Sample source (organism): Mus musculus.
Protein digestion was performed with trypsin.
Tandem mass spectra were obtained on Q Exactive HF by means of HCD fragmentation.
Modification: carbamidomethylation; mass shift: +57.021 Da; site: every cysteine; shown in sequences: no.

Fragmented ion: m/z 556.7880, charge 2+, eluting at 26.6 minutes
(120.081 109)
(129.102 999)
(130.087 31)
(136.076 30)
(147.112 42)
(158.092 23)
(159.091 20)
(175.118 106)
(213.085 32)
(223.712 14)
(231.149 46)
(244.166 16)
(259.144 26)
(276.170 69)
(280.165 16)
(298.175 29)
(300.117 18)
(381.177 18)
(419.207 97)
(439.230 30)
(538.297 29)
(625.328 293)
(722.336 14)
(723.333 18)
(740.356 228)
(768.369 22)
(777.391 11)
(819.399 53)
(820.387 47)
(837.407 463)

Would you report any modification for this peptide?
Yes, namely deamidation on N4.

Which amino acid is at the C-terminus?
That is arginine (R).

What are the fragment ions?
imm F 120.081
imm Y 136.076
y1-NH3 158.092
y1 175.118
PN[+0.9840] internal 213.085
b2-NH3 259.144
b2 276.170
PN[+0.9840]S internal 300.117
y7^2+ 419.207
y3 439.230
y4 538.297
y5 625.328
y6-NH3 723.333
y6 740.356
y7-H2O 819.399
y7-NH3 820.387
y7 837.407

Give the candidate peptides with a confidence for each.
1. FKPN[+0.9840]SVTYR | 0.99

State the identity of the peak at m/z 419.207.
Assignment for m/z 419.207: y7^2+, i.e. the last 7 residues (PNSVTYR), charge 2+.

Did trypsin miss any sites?
No site was missed.

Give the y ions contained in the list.
y1, y3, y4, y5, y6 and y7.

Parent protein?
ATP-dependent RNA helicase DHX30 (Dhx30, Q99PU8), residues 1064 to 1072 (not unique: other genes encoding it, 1).